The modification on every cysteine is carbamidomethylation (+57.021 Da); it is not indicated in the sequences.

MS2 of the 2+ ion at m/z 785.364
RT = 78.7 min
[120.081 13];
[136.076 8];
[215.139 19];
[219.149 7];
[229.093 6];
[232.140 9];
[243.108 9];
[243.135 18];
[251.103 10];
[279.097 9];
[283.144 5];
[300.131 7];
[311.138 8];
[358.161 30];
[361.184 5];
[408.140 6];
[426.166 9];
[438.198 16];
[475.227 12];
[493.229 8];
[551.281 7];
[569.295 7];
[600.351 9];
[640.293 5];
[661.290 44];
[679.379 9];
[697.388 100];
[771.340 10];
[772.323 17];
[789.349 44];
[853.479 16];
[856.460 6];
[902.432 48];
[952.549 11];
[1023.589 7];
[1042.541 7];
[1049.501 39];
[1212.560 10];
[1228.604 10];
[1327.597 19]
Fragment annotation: 902.43 y8 | 661.29 y6 | 789.35 y7 | 1049.50 y9 | 358.16 b3 | 215.14 a2 | 1327.60 y11 | 243.14 b2 | 772.32 y7-NH3 | 120.08 immonium F | 475.23 y4 | 1212.56 y10 | 251.10 DY-CO internal | 771.34 y7-H2O | 232.14 y2 | 279.10 DY internal | 426.17 DYF internal | 136.08 immonium Y | 311.14 YF internal | 408.14 EDY internal | 361.18 y3 | 283.14 YF-CO internal
Candidate sequences:
#1 LEDYFIQGENEGR, near certain
Mods: none; Matched intensity: 61%; Bonds covered: 9 of 12; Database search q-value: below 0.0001; Order not shown by the fragments: L1-E2, G8-E9, G12-R13
Probably co-isolated: VFNNAAVGVPPQDLK [z=2] - 697.39 y6 | 853.48 y8 | 952.55 y9 | 1023.59 y10

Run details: The analysed material came from Helicobacter cinaedi CCUG 18818 = ATCC BAA-847. The sample: strain: ATCC BAA-847. Protease used: trypsin. Mass spectrometer: Q Exactive HF.